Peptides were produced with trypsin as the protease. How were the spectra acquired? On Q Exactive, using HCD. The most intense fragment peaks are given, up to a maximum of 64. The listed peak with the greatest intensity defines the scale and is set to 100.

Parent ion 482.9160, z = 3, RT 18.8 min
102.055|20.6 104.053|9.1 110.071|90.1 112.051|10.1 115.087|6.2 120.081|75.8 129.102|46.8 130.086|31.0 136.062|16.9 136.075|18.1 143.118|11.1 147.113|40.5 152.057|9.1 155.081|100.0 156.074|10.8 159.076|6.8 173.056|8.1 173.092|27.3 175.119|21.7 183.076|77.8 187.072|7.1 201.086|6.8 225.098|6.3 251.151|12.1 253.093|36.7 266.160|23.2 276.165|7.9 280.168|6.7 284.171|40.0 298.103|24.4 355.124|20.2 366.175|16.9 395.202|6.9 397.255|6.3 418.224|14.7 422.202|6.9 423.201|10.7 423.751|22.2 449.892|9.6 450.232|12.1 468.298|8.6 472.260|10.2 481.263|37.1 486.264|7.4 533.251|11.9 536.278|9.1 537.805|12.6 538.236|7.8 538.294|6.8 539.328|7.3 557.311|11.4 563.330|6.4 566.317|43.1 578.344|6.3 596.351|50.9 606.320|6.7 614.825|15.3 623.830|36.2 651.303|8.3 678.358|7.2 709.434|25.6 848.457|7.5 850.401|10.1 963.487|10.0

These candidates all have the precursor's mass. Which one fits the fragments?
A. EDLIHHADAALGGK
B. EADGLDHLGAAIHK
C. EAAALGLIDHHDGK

B. The b and y ion matches total 1 for A, 12 for B and 3 for C.

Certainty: 99%
Peak annotations:
| m/z | ion |
|---|---|
| 102.055 | a1 |
| 110.071 | imm H |
| 129.102 | y1-H2O |
| 130.086 | y1-NH3 |
| 147.113 | y1 |
| 159.076 | int(AD-CO) |
| 173.056 | int(DG) |
| 173.092 | a2 |
| 183.076 | b2-H2O |
| 187.072 | int(AD) |
| 201.086 | b2 |
| 225.098 | int(DH-CO) |
| 251.151 | int(HL) |
| 253.093 | int(DH) |
| 266.160 | y2-H2O |
| 284.171 | y2 |
| 298.103 | b3-H2O |
| 355.124 | b4-H2O |
| 366.175 | int(LDH) |
| 397.255 | y3 |
| 423.201 | int(GLDH) |
| 423.751 | y8++ |
| 472.260 | y9-H2O++ |
| 481.263 | y9++ |
| 537.805 | y10++ |
| 539.328 | y5 |
| 557.311 | y11-H2O++ |
| 566.317 | y11++ |
| 596.351 | y6 |
| 614.825 | y12-H2O++ |
| 623.830 | y12++ |
| 709.434 | y7 |